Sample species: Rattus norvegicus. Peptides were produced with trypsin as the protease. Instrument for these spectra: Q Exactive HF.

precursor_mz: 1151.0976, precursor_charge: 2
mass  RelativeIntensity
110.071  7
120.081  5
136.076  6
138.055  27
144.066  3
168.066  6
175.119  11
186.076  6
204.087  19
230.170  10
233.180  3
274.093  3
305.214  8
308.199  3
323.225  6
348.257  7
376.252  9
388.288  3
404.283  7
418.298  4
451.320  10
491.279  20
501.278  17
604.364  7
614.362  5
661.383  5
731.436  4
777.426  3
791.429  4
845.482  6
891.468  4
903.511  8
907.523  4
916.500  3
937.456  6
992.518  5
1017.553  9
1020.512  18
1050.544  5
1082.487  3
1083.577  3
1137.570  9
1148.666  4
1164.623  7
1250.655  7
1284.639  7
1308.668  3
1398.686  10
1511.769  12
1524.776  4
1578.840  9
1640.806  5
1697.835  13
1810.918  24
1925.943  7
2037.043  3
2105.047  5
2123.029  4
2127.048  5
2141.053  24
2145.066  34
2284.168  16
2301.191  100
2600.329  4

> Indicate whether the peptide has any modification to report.
Yes, specifically a TMTpro tag on the N-terminus and carbamidomethylation on C11.

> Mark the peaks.
175.12 y1 | 501.28 y5 | 614.36 y6 | 777.43 y7 | 937.46 y8 | 1050.54 y9 | 1137.57 y10 | 1284.64 y11 | 1398.69 y12 | 1511.77 y13 | 1640.81 y14 | 1697.84 y15 | 1810.92 y16 | 1925.94 y17 | 376.25 b1 | 491.28 b2 | 604.36 b3 | 661.38 b4 | 903.51 b6 | 1017.55 b7 | 1164.62 b8 | 1524.78 b11 | 348.26 a1 | 2301.19 precursor | 120.08 immonium F | 136.08 immonium Y | 305.21 whole tag

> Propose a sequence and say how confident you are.
(+304.21)-ADLGELNFSLC(+57.02)YLPTAGR (confidence 0.99)

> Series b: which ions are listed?
b1, b2, b3, b4, b6, b7, b8 and b11.